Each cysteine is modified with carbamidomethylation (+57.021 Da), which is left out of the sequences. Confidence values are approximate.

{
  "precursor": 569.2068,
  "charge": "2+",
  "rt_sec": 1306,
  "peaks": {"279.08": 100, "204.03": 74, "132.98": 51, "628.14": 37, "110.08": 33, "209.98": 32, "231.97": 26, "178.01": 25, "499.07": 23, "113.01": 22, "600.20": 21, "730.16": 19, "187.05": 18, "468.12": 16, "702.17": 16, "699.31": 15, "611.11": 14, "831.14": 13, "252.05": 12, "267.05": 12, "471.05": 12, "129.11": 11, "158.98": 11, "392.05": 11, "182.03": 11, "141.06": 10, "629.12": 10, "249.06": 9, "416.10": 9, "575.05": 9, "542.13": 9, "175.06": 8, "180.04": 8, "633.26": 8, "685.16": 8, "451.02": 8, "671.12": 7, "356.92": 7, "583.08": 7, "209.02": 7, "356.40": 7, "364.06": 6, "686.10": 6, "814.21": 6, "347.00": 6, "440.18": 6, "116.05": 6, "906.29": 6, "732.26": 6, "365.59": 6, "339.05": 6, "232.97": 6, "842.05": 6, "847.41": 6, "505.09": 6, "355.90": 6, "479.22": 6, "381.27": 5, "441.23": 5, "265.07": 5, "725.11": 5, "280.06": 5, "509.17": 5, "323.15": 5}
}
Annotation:
y1 +Y 182.03
y2 +P 279.08
y7 906.29
b2 +CA 231.97
b3 +C 392.05
b4 +S 479.22
b6 +NH 730.16
b5-H2O 575.05
a1 132.98
a2 204.03
a3 364.06
a6 702.17
H immonium 110.08
Interpretation: CACSNHEPY (confidence 95%)
Modified residues: only the fixed ones; Formula: C45H64N14O17S2; Mass error: -2.2 ppm; Share of listed intensity explained: 41%; Cleavage: one end was not made by the enzyme

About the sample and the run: Proteins were digested with trypsin. The fragmentation method was HCD. Fragment m/z values are accurate only to about 0.5.